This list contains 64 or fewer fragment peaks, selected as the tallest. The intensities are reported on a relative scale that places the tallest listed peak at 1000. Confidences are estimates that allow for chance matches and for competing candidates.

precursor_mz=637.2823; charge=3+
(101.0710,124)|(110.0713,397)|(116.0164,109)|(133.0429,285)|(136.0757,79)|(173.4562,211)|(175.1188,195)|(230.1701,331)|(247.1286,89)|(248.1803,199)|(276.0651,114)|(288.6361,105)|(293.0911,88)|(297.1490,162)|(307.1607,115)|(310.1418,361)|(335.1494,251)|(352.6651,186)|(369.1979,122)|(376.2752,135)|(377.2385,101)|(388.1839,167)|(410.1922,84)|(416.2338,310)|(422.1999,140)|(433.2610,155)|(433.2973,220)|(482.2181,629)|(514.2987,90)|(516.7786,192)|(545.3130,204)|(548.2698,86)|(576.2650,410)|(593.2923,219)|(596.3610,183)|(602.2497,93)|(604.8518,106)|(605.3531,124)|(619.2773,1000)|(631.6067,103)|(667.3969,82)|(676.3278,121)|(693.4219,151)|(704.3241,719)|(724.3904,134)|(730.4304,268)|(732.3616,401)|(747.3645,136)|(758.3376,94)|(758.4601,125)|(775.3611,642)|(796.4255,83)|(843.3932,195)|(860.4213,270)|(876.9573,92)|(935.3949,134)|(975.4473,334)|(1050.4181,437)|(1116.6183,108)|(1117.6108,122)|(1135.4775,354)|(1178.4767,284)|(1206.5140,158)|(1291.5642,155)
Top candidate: (+229.16)-GEC(+57.02)QAC(+57.02)DQLHFC(+57.02)R
Estimated confidence: 99%
PTMs: a TMT 6/10/11-plex tag on the N-terminus, carbamidomethylation on C3, carbamidomethylation on C6 and carbamidomethylation on C12
Matched intensity: 67%
Backbone bonds with an ion: 11 of 12
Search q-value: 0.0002
Precursor neutral mass: 1908.825 Da
Fragment ions:
ion	m/z
immonium Q	101.0710
immonium H	110.0713
immonium C(cam)	133.0429
y1	175.1188
whole tag	230.1701
C(+57.02)D internal	276.0651
y4^2+	310.1418
y2	335.1494
b2	416.2338
y6-NH3^2+	422.1999
y3	482.2181
a3	548.2698
b3	576.2650
y4-NH3	602.2497
y4	619.2773
precursor-NH3^3+	631.6067
a4	676.3278
b4	704.3241
y5	732.3616
a5	747.3645
b5-NH3	758.3376
b5	775.3611
y6-NH3	843.3932
y6	860.4213
b6	935.3949
y7	975.4473
b7	1050.4181
y8	1135.4775
b8	1178.4767
y9	1206.5140
b9	1291.5642

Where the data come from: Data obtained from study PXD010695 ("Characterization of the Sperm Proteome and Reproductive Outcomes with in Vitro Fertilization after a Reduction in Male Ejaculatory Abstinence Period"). Source species: Homo sapiens. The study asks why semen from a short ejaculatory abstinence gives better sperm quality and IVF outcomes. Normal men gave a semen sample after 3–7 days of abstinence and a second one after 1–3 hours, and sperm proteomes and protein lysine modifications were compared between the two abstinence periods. The sample: material: sperm from semen; clinical group: normal. Digestion: trypsin. The fragmentation method was HCD, and the measurements were made on Orbitrap Fusion.